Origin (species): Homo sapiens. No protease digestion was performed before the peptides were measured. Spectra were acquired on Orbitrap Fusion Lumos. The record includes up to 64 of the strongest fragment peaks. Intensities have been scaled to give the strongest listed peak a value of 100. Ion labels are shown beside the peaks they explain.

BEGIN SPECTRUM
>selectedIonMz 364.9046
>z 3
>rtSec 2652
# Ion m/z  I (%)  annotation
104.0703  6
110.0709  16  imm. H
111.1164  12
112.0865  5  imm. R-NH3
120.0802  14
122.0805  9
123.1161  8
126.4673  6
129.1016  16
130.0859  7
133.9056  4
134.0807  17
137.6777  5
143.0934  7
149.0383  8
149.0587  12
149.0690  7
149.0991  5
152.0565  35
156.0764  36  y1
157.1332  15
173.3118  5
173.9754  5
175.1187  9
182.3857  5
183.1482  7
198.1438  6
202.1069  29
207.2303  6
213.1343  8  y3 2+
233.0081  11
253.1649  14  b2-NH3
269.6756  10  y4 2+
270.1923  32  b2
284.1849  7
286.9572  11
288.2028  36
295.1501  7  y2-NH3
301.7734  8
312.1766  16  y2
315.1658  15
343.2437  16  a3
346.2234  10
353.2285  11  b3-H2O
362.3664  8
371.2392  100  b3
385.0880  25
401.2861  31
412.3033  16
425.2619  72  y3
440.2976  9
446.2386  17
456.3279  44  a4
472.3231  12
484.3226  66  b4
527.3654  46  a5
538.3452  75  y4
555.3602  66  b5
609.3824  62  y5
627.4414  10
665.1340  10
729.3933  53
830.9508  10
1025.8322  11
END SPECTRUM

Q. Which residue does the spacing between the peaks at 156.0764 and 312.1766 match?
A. Subtraction gives 156.1002, which matches the residue mass of arginine (R) (156.1011).

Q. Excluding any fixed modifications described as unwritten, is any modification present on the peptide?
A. No.

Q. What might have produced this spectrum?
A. RLTIAILRH
Confidence in the match: 99%
Alternatives: none in contention